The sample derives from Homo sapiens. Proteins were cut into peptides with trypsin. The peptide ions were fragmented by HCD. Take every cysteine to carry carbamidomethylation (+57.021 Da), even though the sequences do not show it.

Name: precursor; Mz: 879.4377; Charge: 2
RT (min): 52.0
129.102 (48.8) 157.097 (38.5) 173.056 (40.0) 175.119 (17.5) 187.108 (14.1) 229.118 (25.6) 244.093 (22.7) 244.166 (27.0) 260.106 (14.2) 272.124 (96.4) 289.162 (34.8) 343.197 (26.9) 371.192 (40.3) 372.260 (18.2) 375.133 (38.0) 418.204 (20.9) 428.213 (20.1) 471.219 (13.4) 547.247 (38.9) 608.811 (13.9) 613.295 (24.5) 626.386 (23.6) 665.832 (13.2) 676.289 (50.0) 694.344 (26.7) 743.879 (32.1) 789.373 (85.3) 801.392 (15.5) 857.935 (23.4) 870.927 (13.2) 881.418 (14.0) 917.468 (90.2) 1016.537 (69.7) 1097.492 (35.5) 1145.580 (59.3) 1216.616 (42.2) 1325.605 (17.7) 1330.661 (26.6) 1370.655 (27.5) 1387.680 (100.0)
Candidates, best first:
#1 (+43.01)-LDVGNAEVKLEEENR 0.99
Modifications: carbamylation on the N-terminus
Elemental formula: C72H120N22O29
Calculated monoisotopic mass: 1756.8592 Da
Mass error: +1.0 ppm
Source protein: B-cell receptor-associated protein 31 (BCAP31, P51572)
Protein positions: 168-182
Organism: Homo sapiens
Precursor neutral mass: 1756.861 Da
Annotation:
175.119	y1
289.162	y2
418.204	y3
547.247	y4
676.289	y5
789.373	y6
917.468	y7
1016.537	y8
1145.580	y9
1216.616	y10
608.811	y10++
1330.661	y11
665.832	y11++
1387.680	y12
694.344	y12++
743.879	y13++
801.392	y14++
157.097	b1
272.124	b2
371.192	b3
428.213	b4
613.295	b6
1370.655	y12-NH3
129.102	a1
343.197	a3
870.927	precursor-NH3++
229.118	internal-EV
244.093	internal-EN